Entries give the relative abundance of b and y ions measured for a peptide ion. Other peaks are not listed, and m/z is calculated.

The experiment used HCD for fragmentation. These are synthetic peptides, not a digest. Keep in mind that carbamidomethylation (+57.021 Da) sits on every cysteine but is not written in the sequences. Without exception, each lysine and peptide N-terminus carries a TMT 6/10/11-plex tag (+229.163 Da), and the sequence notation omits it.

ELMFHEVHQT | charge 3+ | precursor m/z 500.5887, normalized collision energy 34
#1 120.0655|7 "y1"
#2 248.1241|7 "y2"
#3 359.2128|16 "b1"
#4 375.6801|5 "y6 2+"
#5 385.1830|10 "y3"
#6 444.2360|38 "b5 2+"
#7 449.2143|2 "y7 2+"
#8 472.2969|52 "b2"
#9 484.2514|4 "y4"
#10 508.7573|100 "b6 2+"
#11 558.2915|39 "b7 2+"
#12 603.3373|69 "b3"
#13 626.8209|25 "b8 2+"
#14 750.4058|50 "b4"
#15 887.4647|5 "b5"
#16 1016.5073|11 "b6"
#17 1115.5757|12 "b7"

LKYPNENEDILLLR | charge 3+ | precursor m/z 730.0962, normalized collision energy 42
#1 175.1190|100 "y1"
#2 288.2030|16 "y2"
#3 343.2543|41 "b1"
#4 350.7597|61 "b2 2+"
#5 401.2871|14 "y3"
#6 432.2914|46 "b3 2+"
#7 480.8178|2 "b4 2+"
#8 514.3712|17 "y4"
#9 537.8392|21 "b5 2+"
#10 602.3605|18 "b6 2+"
#11 627.4552|60 "y5"
#12 659.3820|11 "b7 2+"
#13 700.5121|12 "b2"
#14 723.9033|7 "b8 2+"
#15 742.4822|13 "y6"
#16 781.4167|78 "b9 2+"
#17 837.9588|6 "b10 2+"
#18 863.5755|5 "b3"
#19 871.5247|6 "y7"
#20 894.5009|2 "b11 2+"
#21 923.5172|2 "y13 2+"
#22 985.5677|9 "y8"
#23 1007.5849|2 "b13 2+"
#24 1114.6102|4 "y9"
#25 1228.6532|3 "y10"
#26 1325.7059|12 "y11"
#27 1488.7693|1 "y12"

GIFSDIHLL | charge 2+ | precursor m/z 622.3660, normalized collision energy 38
#1 245.1860|3 "y2"
#2 287.1917|2 "b1"
#3 382.2449|9 "y3"
#4 400.2757|8 "b2"
#5 495.3289|2 "y4"
#6 500.2767|19 "b7 2+"
#7 547.3442|5 "b3"
#8 556.8187|2 "b8 2+"
#9 634.3762|3 "b4"
#10 749.4031|100 "b5"
#11 862.4872|51 "b6"
#12 999.5461|1 "b7"

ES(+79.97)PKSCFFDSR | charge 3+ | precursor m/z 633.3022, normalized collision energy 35
#1 175.1190|10 "y1"
#2 262.1510|100 "y2"
#3 359.2128|9 "b1"
#4 377.1779|1 "y3"
#5 490.7646|2 "b4 2+"
#6 524.2463|1 "y4"
#7 526.2112|4 "b2"
#8 671.3148|1 "y5"
#9 686.8477|23 "y9 2+"
#10 818.8777|6 "b9 2+"
#11 918.3774|2 "y7"

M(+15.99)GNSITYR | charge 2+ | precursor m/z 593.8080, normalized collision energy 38
#1 175.1190|100 "y1"
#2 338.1823|18 "y2"
#3 377.2056|5 "b1"
#4 439.2299|9 "y3"
#5 552.3140|10 "y4"
#6 635.3020|21 "b4"
#7 639.3461|10 "y5"
#8 748.3861|16 "b5"
#9 753.3890|9 "y6"
#10 810.4105|73 "y7"
#11 849.4338|15 "b6"

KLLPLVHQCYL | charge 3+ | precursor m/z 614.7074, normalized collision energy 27
#1 132.1019|4 "y1"
#2 294.2177|8 "b1 2+"
#3 295.1652|13 "y2"
#4 350.7597|15 "b2 2+"
#5 407.3018|83 "b3 2+"
#6 455.1959|27 "y3"
#7 512.3702|33 "b5 2+"
#8 561.9044|100 "b6 2+"
#9 583.2545|15 "y4"
#10 630.4338|100 "b7 2+"
#11 694.4631|50 "b8 2+"
#12 720.3134|13 "y5"
#13 774.4785|6 "b9 2+"
#14 813.5963|4 "b3"
#15 1023.7330|4 "b5"
#16 1029.5186|17 "y8"
#17 1122.8015|12 "b6"

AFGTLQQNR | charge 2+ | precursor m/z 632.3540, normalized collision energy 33
#1 175.1190|85 "y1"
#2 273.1432|4 "y4 2+"
#3 289.1619|13 "y2"
#4 301.2073|100 "b1"
#5 417.2205|12 "y3"
#6 448.2757|34 "b2"
#7 505.2972|18 "b3"
#8 545.2791|15 "y4"
#9 606.3448|78 "b4"
#10 658.3631|15 "y5"
#11 719.4290|63 "b5"
#12 759.4108|10 "y6"
#13 816.4323|39 "y7"
#14 847.4875|48 "b6"
#15 963.5007|58 "y8"
#16 975.5461|16 "b7"
#17 1089.5890|23 "b8"